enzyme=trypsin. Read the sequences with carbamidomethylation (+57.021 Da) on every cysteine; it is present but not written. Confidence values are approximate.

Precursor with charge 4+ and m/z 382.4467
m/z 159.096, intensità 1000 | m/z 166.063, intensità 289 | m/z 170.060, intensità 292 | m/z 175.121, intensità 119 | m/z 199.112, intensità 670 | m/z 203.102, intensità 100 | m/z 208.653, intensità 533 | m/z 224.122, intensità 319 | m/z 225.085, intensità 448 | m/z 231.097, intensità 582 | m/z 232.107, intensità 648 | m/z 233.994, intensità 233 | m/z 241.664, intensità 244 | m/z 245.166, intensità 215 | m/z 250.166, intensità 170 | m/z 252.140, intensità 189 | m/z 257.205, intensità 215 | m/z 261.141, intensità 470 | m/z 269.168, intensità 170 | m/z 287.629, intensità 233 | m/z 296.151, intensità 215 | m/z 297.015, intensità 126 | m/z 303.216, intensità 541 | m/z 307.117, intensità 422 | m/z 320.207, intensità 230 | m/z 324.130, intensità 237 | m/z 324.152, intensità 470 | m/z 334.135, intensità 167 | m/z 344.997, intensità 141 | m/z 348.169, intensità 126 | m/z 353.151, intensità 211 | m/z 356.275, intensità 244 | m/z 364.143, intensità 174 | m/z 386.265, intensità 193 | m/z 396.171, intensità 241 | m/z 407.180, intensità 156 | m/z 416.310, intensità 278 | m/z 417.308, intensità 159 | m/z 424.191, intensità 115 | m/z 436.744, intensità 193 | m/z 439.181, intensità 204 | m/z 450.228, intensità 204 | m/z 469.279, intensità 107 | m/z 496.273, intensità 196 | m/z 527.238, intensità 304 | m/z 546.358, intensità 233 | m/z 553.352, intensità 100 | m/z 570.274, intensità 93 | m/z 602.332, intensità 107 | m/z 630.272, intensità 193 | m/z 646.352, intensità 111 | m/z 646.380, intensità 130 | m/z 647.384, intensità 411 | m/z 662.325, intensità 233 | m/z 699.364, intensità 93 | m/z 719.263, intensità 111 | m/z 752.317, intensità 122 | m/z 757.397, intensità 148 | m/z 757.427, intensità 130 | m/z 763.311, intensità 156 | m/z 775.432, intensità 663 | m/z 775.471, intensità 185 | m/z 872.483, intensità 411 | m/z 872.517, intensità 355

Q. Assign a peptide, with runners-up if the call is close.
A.
#1 TETWHPETEIKR	99%

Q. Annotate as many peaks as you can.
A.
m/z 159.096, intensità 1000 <unassigned> | m/z 166.063, intensità 289 <unassigned> | m/z 170.060, intensità 292 <unassigned> | m/z 175.121, intensità 119 <y1> | m/z 199.112, intensità 670 <unassigned> | m/z 203.102, intensità 100 <a2> | m/z 208.653, intensità 533 <y3(2+)> | m/z 224.122, intensità 319 <unassigned> | m/z 225.085, intensità 448 <unassigned> | m/z 231.097, intensità 582 <b2> | m/z 232.107, intensità 648 <unassigned> | m/z 233.994, intensità 233 <unassigned> | m/z 241.664, intensità 244 <unassigned> | m/z 245.166, intensità 215 <unassigned> | m/z 250.166, intensità 170 <unassigned> | m/z 252.140, intensità 189 <unassigned> | m/z 257.205, intensità 215 <unassigned> | m/z 261.141, intensità 470 <unassigned> | m/z 269.168, intensità 170 <unassigned> | m/z 287.629, intensità 233 <unassigned> | m/z 296.151, intensità 215 <unassigned> | m/z 297.015, intensità 126 <unassigned> | m/z 303.216, intensità 541 <y2> | m/z 307.117, intensità 422 <unassigned> | m/z 320.207, intensità 230 <unassigned> | m/z 324.130, intensità 237 <unassigned> | m/z 324.152, intensità 470 <unassigned> | m/z 334.135, intensità 167 <unassigned> | m/z 344.997, intensità 141 <unassigned> | m/z 348.169, intensità 126 <unassigned> | m/z 353.151, intensità 211 <unassigned> | m/z 356.275, intensità 244 <unassigned> | m/z 364.143, intensità 174 <unassigned> | m/z 386.265, intensità 193 <unassigned> | m/z 396.171, intensità 241 <unassigned> | m/z 407.180, intensità 156 <unassigned> | m/z 416.310, intensità 278 <unassigned> | m/z 417.308, intensità 159 <unassigned> | m/z 424.191, intensità 115 <unassigned> | m/z 436.744, intensità 193 <y7(2+)> | m/z 439.181, intensità 204 <unassigned> | m/z 450.228, intensità 204 <unassigned> | m/z 469.279, intensità 107 <unassigned> | m/z 496.273, intensità 196 <y8-H2O(2+)> | m/z 527.238, intensità 304 <unassigned> | m/z 546.358, intensità 233 <unassigned> | m/z 553.352, intensità 100 <unassigned> | m/z 570.274, intensità 93 <int. PETEI> | m/z 602.332, intensità 107 <unassigned> | m/z 630.272, intensità 193 <unassigned> | m/z 646.352, intensità 111 <unassigned> | m/z 646.380, intensità 130 <y5> | m/z 647.384, intensità 411 <unassigned> | m/z 662.325, intensità 233 <unassigned> | m/z 699.364, intensità 93 <unassigned> | m/z 719.263, intensità 111 <unassigned> | m/z 752.317, intensità 122 <unassigned> | m/z 757.397, intensità 148 <unassigned> | m/z 757.427, intensità 130 <y6-H2O> | m/z 763.311, intensità 156 <unassigned> | m/z 775.432, intensità 663 <y6> | m/z 775.471, intensità 185 <unassigned> | m/z 872.483, intensità 411 <y7> | m/z 872.517, intensità 355 <unassigned>

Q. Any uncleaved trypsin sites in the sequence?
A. It contains 1, located after K11.

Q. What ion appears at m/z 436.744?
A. The signal at m/z 436.744 corresponds to y7(2+), namely the last 7 residues (PETEIKR), charge 2+.

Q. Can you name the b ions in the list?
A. b2.

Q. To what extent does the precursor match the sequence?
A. Theory gives m/z 382.4454; the error is then +3.4 ppm.